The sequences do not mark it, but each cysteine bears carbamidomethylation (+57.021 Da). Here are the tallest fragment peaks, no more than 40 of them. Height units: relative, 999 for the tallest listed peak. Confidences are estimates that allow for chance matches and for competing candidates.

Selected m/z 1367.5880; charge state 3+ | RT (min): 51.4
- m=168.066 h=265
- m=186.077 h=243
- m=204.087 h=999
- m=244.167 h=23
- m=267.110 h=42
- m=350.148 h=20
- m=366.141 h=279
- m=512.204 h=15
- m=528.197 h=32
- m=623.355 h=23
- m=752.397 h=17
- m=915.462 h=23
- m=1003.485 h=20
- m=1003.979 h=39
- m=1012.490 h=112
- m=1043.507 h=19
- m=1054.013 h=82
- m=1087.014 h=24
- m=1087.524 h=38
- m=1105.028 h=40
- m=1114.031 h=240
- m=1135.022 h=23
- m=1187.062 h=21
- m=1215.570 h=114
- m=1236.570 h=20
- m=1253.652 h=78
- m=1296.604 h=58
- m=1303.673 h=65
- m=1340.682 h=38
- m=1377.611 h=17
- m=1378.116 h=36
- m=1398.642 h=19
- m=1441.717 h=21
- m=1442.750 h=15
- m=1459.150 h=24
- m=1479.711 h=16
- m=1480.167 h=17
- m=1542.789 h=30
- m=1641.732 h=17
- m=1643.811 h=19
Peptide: HENTTTSPIQYEFSLTR with an N-glycan of about 2077 Da, composition not settled
Reliability: very likely, 90%
Runners-up: nothing close
Observed mass: 4099.742 Da
Matched peaks:
623.355 y5
752.397 y6
915.462 y7
1043.507 y8
1253.652 y10
1340.682 y11
1441.717 y12
1542.789 y13
1643.811 y14
267.110 b2
168.066 oxonium HexNAc-2H2O
186.077 oxonium HexNAc-H2O
204.087 oxonium HexNAc
366.141 oxonium HexHexNAc
512.204 oxonium HexHexNAcFuc
528.197 oxonium Hex2HexNAc
1012.490 Y0²⁺
1114.031 Y1²⁺
1187.062 Y1+Fuc²⁺
1215.570 Y2²⁺
1296.604 Y3²⁺
1377.611 Y4²⁺
1378.116 Y4²⁺ isotope

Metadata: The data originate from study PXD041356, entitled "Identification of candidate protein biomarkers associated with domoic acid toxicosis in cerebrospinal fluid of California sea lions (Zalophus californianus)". The sample was sourced from Zalophus californianus. Sample conditions: material: cerebrospinal fluid; setting: stranded animals in rehabilitation, collected post-mortem. Digestion enzyme: trypsin. The mass spectrometer was Orbitrap Fusion Lumos.